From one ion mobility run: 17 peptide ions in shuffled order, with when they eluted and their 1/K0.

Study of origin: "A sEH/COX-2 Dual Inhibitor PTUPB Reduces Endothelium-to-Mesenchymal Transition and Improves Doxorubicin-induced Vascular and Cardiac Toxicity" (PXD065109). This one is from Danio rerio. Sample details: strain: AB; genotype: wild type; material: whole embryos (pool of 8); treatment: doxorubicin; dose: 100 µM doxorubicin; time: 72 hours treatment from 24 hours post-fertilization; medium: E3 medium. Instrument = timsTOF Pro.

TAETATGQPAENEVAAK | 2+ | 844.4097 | 47.2 min | 1.005
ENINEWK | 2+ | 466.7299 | 26.3 min | 0.781
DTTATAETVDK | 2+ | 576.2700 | 20.2 min | 0.845
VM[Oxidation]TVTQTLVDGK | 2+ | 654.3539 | 59.3 min | 0.911
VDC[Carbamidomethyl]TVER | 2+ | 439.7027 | 18.2 min | 0.749
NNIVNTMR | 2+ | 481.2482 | 25.9 min | 0.798
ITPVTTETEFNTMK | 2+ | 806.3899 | 64.3 min | 1.013
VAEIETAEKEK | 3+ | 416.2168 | 21.6 min | 0.729
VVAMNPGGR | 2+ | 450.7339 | 22.9 min | 0.774
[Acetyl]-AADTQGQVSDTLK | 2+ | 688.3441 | 34.6 min | 0.955
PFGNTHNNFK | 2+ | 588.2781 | 22.6 min | 0.877
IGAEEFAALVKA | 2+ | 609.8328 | 67.6 min | 0.891
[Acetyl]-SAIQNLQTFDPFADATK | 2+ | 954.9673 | 66.5 min | 1.121
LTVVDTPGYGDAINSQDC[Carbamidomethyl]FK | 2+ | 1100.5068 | 65.0 min | 1.152
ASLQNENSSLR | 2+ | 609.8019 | 23.0 min | 0.873
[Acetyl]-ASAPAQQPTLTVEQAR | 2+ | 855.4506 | 40.1 min | 1.063
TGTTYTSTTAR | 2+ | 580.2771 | 19.3 min | 0.854